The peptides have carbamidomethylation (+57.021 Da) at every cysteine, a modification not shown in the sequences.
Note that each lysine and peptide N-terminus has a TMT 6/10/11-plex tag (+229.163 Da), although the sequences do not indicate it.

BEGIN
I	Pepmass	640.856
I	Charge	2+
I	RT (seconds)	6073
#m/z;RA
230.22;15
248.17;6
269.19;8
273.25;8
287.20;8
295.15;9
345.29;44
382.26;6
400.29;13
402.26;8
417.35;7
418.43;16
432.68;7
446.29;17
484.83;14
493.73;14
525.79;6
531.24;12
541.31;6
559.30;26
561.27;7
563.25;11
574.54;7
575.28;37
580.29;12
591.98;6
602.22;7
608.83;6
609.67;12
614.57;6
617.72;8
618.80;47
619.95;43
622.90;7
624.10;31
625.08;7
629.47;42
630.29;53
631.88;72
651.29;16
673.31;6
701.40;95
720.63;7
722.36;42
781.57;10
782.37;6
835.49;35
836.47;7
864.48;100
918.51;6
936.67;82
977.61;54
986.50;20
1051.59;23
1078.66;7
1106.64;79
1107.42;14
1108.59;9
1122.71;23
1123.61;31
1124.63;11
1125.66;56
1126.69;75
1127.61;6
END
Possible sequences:
* DTLAAYLER (99%)
PTMs: only the fixed ones
Elemental formula: C54[13C]4H94N13[15N]O18
Monoisotopic mass: 1279.6975 Da
Matched intensity: 55%
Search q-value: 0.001
Protein's organism: Paratrimastix pyriformis
Termini: one end was not made by the enzyme
Marked peaks:
864.48: b6
701.40: b5
936.67: y8
1106.64: b8
631.88: prec-18^2
977.61: b7
630.29: b4
345.29: b1
722.36: y6
835.49: y7
559.30: b3
446.29: b2
418.43: y7^2
651.29: y5
400.29: y3-17
580.29: y4
531.24: a3
563.25: y4-17
287.20: y2-17
417.35: y3
1078.66: a8
918.51: y8-18
541.31: b3-18

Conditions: Taxon: Paratrimastix pyriformis. Conditions of this sample: material: cells; tmt channels: differential centrifugation subcellular fractions (LOPIT). Proteins were digested with trypsin. Instrument: Orbitrap Fusion, CID. Fragments were measured at unit resolution, so match them within 0.5 m/z.